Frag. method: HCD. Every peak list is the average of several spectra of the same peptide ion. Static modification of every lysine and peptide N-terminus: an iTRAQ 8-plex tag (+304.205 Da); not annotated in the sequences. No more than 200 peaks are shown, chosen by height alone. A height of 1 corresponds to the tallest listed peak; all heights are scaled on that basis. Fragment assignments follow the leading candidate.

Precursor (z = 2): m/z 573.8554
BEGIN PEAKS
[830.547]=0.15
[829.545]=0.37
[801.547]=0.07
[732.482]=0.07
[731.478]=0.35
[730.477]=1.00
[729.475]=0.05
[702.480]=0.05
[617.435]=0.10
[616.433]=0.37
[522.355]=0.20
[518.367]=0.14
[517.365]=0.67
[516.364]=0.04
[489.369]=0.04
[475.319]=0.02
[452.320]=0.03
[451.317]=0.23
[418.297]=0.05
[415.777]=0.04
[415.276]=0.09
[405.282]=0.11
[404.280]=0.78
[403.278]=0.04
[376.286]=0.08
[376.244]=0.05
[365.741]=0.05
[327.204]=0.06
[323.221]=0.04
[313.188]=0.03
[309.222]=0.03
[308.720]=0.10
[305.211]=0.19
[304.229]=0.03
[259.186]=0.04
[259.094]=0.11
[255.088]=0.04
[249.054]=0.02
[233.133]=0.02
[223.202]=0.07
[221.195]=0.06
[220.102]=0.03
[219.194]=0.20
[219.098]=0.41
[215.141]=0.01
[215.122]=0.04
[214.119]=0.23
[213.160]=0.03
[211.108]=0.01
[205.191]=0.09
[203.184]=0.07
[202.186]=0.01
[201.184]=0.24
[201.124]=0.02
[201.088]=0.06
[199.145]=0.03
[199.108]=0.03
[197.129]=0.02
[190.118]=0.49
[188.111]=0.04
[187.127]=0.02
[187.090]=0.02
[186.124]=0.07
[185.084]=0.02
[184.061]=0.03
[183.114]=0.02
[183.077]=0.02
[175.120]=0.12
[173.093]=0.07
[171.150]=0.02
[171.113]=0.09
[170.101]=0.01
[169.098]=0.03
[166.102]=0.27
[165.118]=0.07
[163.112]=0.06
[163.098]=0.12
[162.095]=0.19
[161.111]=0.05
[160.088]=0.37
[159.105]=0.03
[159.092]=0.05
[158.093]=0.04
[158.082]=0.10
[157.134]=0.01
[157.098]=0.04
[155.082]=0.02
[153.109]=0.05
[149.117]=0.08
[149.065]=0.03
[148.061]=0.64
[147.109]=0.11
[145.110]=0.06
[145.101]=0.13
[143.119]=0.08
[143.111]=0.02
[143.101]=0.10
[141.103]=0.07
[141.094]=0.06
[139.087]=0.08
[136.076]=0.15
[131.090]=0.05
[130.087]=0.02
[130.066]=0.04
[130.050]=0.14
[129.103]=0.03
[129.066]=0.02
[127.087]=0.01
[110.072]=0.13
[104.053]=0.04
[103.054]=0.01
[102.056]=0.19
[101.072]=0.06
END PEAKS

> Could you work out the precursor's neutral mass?
1145.696 Da = 2 × (m/z − 1.00728).

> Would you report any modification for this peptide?
No reportable modification.

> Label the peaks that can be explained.
mz,ion
148.061,y(1) +E
219.098,y(2) +A
404.280,b(1) +V
517.365,b(2) +I
616.433,b(3) +V
730.477,b(4) +N
829.545,b(5) +V
130.050,y(1)-H2O
201.088,y(2)-H2O
376.286,a(1)
489.369,a(2)
702.480,a(4)
801.547,a(5)
143.119,int VA-CO
171.113,int VA
171.150,int VV-CO
186.124,int VN-CO
199.145,int VV
213.160,int IV
214.119,int VN
313.188,int VNV
327.204,int IVN
102.056,immonium E
305.211,intact tag
149.065,y(1) M+1
187.127,int VN-CO M+1
215.122,int VN M+1
220.102,y(2) M+1
405.282,b(1) M+1
518.367,b(2) M+1
617.435,b(3) M+1
731.478,b(4) M+1
732.482,b(4) M+2
830.547,b(5) M+1

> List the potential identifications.
VIVNVVAE (confidence 0.99)

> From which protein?
Large ribosomal subunit protein bL9 (rplI, P0A7R1), residues 142 to 149.

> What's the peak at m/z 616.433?
m/z 616.433 represents b(3), namely the first 3 residues (VIV), charge 1+.

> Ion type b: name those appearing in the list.
b1, b2, b3, b4 and b5.

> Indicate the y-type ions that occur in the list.
y1 and y2.